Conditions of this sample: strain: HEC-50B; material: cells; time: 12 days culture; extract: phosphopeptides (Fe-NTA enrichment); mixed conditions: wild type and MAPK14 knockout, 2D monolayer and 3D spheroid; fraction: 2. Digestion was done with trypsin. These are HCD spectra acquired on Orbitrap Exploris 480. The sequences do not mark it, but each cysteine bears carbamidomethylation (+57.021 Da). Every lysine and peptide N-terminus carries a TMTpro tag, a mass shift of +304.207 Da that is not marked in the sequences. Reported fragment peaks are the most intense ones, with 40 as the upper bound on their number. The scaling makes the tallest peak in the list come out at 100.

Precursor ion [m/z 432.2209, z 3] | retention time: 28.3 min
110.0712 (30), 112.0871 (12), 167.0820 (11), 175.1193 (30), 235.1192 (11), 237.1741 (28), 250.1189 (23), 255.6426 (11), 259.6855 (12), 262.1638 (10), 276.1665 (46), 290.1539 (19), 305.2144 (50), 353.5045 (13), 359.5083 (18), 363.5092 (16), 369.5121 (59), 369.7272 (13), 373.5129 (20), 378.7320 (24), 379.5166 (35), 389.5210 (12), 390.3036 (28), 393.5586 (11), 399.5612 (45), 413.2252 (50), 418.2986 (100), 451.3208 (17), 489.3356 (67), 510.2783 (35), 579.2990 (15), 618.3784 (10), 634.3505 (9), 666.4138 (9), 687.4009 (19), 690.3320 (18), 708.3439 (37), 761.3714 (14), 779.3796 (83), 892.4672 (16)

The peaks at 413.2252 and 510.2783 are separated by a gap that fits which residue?
For a gap of 97.0531, the match is proline (P), with residue mass 97.0528.

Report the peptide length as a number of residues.
Residue count: 8.

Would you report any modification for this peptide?
Yes, as follows: phosphorylation on S4.

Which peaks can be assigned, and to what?
175.1193 y1+ +R, 276.1665 y2+ +T, 413.2252 y3+ +H, 510.2783 y4+ +P, 255.6426 y4++, 418.2986 b1+ +L, 489.3356 b2+ +A, 618.3784 b3+ +E, 579.2990 y5-H3PO4+, 290.1539 y5-H3PO4++, 708.3439 y6-H3PO4+, 779.3796 y7-H3PO4+, 687.4009 b4-H3PO4+, 390.3036 a1+, 399.5612 prec-H3PO4+++, 235.1192 internal PH, 110.0712 imm. H, 112.0871 imm. R-NH3, 305.2144 tag ion

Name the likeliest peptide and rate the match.
LAES[Phospho]PHTR, 0.99

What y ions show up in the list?
y1, y2, y3 and y4.

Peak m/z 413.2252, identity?
The ion at m/z 413.2252 is y3+, corresponding to the last 3 residues (HTR), charge 1+.

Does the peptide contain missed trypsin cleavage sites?
The peptide contains none.